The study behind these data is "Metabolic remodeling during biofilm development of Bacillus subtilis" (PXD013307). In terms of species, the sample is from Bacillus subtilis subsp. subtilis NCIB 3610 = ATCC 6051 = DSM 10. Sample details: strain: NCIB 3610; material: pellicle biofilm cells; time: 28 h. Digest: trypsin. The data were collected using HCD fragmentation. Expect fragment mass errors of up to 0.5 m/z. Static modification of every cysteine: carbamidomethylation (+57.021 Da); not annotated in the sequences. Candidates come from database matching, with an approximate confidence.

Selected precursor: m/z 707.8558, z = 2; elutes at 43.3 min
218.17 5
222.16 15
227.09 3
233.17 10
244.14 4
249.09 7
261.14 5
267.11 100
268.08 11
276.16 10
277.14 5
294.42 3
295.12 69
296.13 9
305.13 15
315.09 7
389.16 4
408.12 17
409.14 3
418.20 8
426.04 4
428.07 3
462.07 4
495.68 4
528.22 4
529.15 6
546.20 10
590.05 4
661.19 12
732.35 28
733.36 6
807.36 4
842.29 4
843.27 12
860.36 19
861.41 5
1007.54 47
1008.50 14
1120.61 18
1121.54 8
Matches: {"MYIFQADQLSAK": "high, 99%"}
Molecular formula: C64H99N15O19S
Error: +0.6 ppm
Backbone bonds with an ion: 9 of 11
Source protein: Uncharacterized protein YwrF (ywrF, O05220)
Protein positions: 1-12
Protein's organism: Bacillus subtilis
Precursor neutral mass: 1413.697 Da
Marked peaks: y2 at 218.17, a2 at 267.11, b2 at 295.12, y3 at 305.13, b3 at 408.12, b3 iso1 at 409.14, y4 at 418.20, y5-18 at 528.22, y5-17 at 529.15, y5 at 546.20, y6 at 661.19, y7 at 732.35, y7 iso1 at 733.36, y8-18 at 842.29, y8-17 at 843.27, y8 at 860.36, y8 iso1 at 861.41, y9 at 1007.54, y9 iso1 at 1008.50, y10 at 1120.61, y10 iso1 at 1121.54